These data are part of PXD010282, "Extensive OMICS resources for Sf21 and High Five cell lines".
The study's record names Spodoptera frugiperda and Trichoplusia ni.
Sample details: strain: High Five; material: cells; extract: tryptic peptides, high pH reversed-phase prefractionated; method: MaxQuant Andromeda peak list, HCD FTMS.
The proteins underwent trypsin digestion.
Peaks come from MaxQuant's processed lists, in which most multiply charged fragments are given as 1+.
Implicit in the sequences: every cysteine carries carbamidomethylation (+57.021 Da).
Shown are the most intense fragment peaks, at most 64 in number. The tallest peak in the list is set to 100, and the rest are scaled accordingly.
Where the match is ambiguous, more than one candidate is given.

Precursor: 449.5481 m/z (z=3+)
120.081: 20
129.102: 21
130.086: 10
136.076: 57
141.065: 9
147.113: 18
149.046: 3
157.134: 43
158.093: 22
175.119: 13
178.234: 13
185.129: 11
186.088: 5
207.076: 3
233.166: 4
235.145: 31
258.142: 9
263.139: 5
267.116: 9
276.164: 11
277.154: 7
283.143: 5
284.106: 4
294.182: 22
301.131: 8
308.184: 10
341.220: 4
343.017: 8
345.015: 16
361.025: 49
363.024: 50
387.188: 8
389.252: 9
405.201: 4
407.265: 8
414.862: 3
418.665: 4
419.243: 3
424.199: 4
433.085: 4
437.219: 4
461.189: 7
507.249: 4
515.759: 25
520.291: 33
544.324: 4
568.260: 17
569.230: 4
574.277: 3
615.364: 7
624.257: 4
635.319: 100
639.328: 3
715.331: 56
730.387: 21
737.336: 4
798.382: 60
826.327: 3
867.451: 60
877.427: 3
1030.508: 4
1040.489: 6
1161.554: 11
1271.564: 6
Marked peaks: 147.113 is y_1; 294.182 is y_2; 407.265 is y_3; 544.324 is y_4; 615.364 is y_5; 308.184 is y_5++; 730.387 is y_6; 867.451 is y_7; 1030.508 is y_8; 515.759 is y_8++; 1161.554 is y_9; 186.088 is b_2; 129.102 is y_1-H2O; 130.086 is y_1-NH3; 277.154 is y_2-NH3; 389.252 is y_3-H2O; 507.249 is y_8-NH3++; 158.093 is a_2; 461.189 is internal HN[Deamidated]AH; 120.081 is F immonium; 136.076 is Y immonium
Sequences that fit:
  NAMYHN[Deamidated]AHLFK - 0.99
Modifications: deamidation on N6
Error: -0.9 ppm
Share of listed intensity explained: 35%
Cleavages seen: 9 of 10
Protein: type I protein arginine methyltransferase (LOC113492473, A0A7E5VBR4)
Protein positions: 63-73
Species: Trichoplusia ni